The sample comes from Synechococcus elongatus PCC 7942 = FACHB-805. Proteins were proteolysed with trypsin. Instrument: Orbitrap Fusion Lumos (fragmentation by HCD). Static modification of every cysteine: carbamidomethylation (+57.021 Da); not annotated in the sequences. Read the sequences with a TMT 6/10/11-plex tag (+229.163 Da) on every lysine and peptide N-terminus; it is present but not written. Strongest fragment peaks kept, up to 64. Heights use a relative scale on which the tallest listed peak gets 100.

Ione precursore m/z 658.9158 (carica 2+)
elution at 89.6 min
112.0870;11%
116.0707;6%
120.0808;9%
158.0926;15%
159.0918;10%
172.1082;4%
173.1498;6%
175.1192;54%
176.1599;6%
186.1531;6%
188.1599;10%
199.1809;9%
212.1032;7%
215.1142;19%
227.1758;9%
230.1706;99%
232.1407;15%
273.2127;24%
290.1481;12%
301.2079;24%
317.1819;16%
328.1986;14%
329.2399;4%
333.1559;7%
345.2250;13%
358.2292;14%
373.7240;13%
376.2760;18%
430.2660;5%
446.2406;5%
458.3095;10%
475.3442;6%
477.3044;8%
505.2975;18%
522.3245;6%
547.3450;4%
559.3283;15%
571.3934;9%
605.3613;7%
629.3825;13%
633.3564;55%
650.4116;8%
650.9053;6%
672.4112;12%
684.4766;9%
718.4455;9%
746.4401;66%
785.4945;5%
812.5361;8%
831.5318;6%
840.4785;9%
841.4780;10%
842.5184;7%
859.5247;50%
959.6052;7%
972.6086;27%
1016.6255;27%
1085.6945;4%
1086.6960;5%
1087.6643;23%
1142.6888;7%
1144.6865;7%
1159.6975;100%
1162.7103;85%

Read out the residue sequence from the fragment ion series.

Precursor: m/z 658.9158; charge: 2+; neutral mass: 1315.817 Da.

Start at 19.018 (water plus a proton) and follow the y series from the C-terminus:
y1 175.1192: +156.1014 = R
y2 232.1407: +57.0215 = G
y3 345.2250: +113.0843 = L/I
y4 458.3095: +113.0845 = L/I
y5 571.3934: +113.0839 = L/I
y6 684.4766: +113.0832 = L/I
y7 812.5361: +128.0595 = Q
y8 959.6052: +147.0691 = F
y9 1016.6255: +57.0203 = G
MH+ exceeds the last y ion by 300.20, corresponding to A with the terminal +229.16

Reading from the N-terminal end, the b series starts at a proton (1.007):
b1 301.2079: +300.2006 = A with the terminal +229.16
b2 358.2292: +57.0213 = G
b3 505.2975: +147.0683 = F
b4 633.3564: +128.0589 = Q
b5 746.4401: +113.0837 = L/I
b6 859.5247: +113.0846 = L/I
b7 972.6086: +113.0839 = L/I
b8 1085.6945: +113.0859 = L/I
Remaining mass between the last b ion and MH+ - H2O: 213.12 = possibly G + R, or N + V

We match the spectrum to AGFQLLLLGR, calculated mass 1315.818 Da. These steps cannot tell L from I.

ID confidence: very strong, 99%
Annotation: 112.0870 imm(R-NH3), 120.0808 imm(F), 158.0926 y1-NH3, 175.1192 y1, 199.1809 internal LL-CO, 215.1142 y2-NH3, 227.1758 internal LL, 230.1706 tag ion, 232.1407 y2, 273.2127 a1, 301.2079 b1, 328.1986 y3-NH3, 333.1559 internal GFQ, 345.2250 y3, 358.2292 b2, 446.2406 internal GFQL, 458.3095 y4, 477.3044 a3, 505.2975 b3, 571.3934 y5, 605.3613 a4, 633.3564 b4, 684.4766 y6, 718.4455 a5, 746.4401 b5, 812.5361 y7, 831.5318 a6, 859.5247 b6, 959.6052 y8, 972.6086 b7, 1016.6255 y9, 1085.6945 b8, 1086.6960 b8 isotope